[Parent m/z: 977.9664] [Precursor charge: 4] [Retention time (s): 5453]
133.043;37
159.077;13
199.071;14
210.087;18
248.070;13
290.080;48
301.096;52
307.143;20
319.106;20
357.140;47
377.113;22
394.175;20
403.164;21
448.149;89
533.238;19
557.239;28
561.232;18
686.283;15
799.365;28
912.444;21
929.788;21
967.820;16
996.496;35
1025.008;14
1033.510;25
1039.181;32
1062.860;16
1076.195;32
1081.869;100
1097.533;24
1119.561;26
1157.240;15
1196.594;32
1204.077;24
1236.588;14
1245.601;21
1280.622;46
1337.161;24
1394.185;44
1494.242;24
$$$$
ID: not identified

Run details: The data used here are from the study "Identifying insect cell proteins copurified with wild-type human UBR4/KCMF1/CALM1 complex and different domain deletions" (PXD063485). Organism: Trichoplusia ni. The sample: strain: High Five cells; material: purified recombinant human UBR4/KCMF1/CALM1 complex with copurified insect proteins; extract: HisTrap affinity and size-exclusion purification. Digestion protease: trypsin. Which instrument and fragmentation? Orbitrap Exploris 480 and HCD.